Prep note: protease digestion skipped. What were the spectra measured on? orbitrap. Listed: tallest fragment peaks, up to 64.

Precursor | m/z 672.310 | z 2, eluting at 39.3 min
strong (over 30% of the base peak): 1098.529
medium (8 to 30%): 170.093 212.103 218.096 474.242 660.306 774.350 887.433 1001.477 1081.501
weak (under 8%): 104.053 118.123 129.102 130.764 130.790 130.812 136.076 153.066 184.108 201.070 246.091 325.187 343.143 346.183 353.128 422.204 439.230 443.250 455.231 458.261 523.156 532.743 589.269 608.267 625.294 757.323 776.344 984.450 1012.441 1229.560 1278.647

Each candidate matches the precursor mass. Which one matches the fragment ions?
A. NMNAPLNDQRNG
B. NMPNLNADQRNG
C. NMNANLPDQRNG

Answer: B

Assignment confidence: 0.99
Fragment assignments:
- y3+, 346.183
- y4+, 474.242
- y5+, 589.269
- y6+, 660.306
- y7+, 774.350
- y8+, 887.433
- y9+, 1001.477
- y10+, 1098.529
- y11+, 1229.560
- b2+, 246.091
- b3+, 343.143
- y7-NH3+, 757.323
- y9-NH3+, 984.450
- y10-NH3+, 1081.501
- a2+, 218.096
- internal-PN-CO, 184.108
- internal-PN, 212.103
- internal-PNL, 325.187
- internal-PNLN, 439.230
- internal-PNLNAD, 625.294
- immonium M, 104.053